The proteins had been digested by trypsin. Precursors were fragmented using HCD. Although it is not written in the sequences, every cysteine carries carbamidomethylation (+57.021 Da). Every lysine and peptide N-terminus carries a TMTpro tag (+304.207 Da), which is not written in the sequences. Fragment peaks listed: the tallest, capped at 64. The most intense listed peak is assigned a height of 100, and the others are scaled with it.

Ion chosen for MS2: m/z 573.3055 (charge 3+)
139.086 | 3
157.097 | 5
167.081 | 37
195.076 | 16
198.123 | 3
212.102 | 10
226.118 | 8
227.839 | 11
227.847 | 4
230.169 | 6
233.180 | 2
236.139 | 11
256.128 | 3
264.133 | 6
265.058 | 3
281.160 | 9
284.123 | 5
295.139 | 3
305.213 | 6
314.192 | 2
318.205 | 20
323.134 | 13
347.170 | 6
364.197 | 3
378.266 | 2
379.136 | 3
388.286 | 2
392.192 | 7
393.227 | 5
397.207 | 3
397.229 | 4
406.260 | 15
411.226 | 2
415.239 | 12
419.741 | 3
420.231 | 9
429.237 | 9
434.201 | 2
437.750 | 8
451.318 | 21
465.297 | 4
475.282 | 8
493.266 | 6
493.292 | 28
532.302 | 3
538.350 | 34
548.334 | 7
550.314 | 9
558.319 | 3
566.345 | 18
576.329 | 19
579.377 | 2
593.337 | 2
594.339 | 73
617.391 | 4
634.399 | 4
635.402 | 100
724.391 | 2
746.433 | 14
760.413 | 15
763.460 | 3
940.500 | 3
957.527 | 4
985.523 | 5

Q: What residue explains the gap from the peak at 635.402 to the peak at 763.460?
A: The difference is 128.058, which corresponds to glutamine (Q), residue mass 128.059.

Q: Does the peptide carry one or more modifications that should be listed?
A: Yes. Present: phosphorylation on S5.

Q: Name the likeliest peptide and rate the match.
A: TSTPS[+79.9663]PQPSK - 98%

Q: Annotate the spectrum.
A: y3 at 635.40, b3 at 594.34, y2 at 538.35, b2 at 493.29, y1 at 451.32, y3++ at 318.21, b3-H2O at 576.33, a3 at 566.35, b5-H3PO4 at 760.41, b1 at 406.26, y4-NH3 at 746.43, int PQ at 226.12, b2-H2O at 475.28, tag ion at 305.21, b7-H3PO4 at 985.52, a2 at 465.30, y3-H2O at 617.39, int PS[+79.9663] at 265.06, y4 at 763.46, int PQ-CO at 198.12, a1 at 378.27

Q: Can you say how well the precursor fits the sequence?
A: The calculated m/z comes out at 573.3054, for an error of +0.1 ppm.

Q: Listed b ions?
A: b1, b2 and b3.

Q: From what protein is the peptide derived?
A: Structural maintenance of chromosomes protein 5 (SMC5, Q8IY18), residues 8 to 17.